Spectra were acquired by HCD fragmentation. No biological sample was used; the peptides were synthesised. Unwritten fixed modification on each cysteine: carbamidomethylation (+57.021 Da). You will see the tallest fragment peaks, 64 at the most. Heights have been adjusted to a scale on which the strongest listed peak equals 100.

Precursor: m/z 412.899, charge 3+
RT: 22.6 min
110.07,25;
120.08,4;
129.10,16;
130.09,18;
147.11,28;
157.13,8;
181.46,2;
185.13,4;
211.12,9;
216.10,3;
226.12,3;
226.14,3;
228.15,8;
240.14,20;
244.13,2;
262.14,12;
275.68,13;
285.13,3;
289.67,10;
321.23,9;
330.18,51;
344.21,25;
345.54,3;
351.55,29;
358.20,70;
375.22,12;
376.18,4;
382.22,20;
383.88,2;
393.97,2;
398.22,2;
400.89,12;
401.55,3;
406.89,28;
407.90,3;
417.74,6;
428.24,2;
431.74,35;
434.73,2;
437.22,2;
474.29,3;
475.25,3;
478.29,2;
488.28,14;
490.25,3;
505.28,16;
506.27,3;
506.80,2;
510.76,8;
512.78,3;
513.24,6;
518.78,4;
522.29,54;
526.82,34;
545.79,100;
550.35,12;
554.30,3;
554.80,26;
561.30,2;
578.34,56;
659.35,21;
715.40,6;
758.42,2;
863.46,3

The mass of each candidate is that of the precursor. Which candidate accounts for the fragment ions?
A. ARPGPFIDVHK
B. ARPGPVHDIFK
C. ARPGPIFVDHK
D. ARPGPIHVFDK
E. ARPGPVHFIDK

Best fit: E

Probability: 99%
Annotation:
imm(H)	110.07
imm(F)	120.08
y1-H2O	129.10
y1-NH3	130.09
y1	147.11
b2-NH3	211.12
b2	228.15
b5++	240.14
y2-H2O	244.13
y2	262.14
internal HF	285.13
b6++	289.67
y5++	330.18
b7++	358.20
y3	375.22
internal FID	376.18
b4	382.22
internal HFI	398.22
y7++	428.24
b8++	431.74
b9++	488.28
y9++	505.28
y4	522.29
b10++	545.79
a6	550.35
b6	578.34
y5	659.35
b7	715.40
y6	758.42